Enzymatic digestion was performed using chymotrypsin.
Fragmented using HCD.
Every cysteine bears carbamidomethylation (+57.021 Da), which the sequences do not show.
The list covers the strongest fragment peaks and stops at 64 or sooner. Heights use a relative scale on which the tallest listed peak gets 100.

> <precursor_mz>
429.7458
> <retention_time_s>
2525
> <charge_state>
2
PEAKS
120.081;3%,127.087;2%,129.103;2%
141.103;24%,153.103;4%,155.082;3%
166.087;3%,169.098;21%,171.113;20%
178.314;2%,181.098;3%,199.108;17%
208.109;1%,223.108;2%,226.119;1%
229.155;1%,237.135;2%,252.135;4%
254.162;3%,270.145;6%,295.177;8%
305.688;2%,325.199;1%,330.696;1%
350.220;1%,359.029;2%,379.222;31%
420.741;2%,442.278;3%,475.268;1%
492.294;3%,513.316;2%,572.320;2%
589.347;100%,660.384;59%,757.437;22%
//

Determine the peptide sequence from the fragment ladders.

Since the precursor at m/z 429.7458 has charge 2+, its neutral mass is 857.477 Da.

From the C-terminus, the y series, with water plus one proton (19.018) as its origin:
y1 166.087: +147.069 = F
y2 223.108: +57.021 = G
y4 492.294: +269.186 = a gap (could be L/I + R, in either order)
y5 589.347: +97.053 = P
y6 660.384: +71.037 = A
y7 757.437: +97.053 = P
Difference between MH+ and the last y ion: 101.05 = T

From the N-terminus, the b series, with one proton (1.007) as its origin:
b2 199.108: +198.101 = a gap (could be P + T, in either order)
b3 270.145: +71.037 = A

Partial sequence: TPAP{269.186}GF.

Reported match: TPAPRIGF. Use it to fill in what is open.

RI weighs 269.185, for the gap of 269.186.
Whole peptide: calculated 857.476 Da, measured 857.477.

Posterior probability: 99%
Labelled peaks:
589.347: y5
660.384: y6
379.222: y7^2
141.103: internal PA-CO
757.437: y7
169.098: internal PA
171.113: a2
199.108: b2
295.177: y5^2
270.145: b3
252.135: b3-H2O
166.087: y1
492.294: y4
120.081: immonium F
254.162: internal PR
181.098: b2-H2O
572.320: y5-NH3
223.108: y2
420.741: p-H2O^2
325.199: internal APR
330.696: y6^2
475.268: y4-NH3